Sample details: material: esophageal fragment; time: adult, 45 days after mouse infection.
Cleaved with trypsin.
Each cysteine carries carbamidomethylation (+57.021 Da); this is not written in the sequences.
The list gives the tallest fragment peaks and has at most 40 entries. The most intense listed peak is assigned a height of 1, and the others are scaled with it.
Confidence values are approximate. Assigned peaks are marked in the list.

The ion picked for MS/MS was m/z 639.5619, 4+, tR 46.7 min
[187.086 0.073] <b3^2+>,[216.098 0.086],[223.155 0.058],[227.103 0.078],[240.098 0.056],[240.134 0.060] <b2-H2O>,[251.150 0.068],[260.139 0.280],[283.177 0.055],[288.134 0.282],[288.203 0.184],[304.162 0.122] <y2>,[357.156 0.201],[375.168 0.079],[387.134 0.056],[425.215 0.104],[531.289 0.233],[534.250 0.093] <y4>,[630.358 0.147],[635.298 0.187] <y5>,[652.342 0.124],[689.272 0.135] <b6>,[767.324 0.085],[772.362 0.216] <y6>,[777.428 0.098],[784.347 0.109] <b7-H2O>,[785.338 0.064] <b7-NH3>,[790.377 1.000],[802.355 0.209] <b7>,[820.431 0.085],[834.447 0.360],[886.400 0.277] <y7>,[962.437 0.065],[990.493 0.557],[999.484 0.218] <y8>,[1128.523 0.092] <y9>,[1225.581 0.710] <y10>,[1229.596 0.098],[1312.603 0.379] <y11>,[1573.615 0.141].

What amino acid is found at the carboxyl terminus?
It is arginine (R).

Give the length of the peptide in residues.
Residue count: 22.

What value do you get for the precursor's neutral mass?
It comes to 2554.218 Da, via (m/z − 1.00728) × 4.

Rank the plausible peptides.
{"EKDNSDLINTLSPELNHTTEER": "very high, 99%"}
Likely also present: SSIHLNPAHQEIGSGGHGFVGGEIR/4 at m/z 639.82, with y2 288.203, b4 425.215, y5 531.289, y6 630.358, b6 652.342, y7 777.428, b8 820.431, y8 834.447, y13 1229.596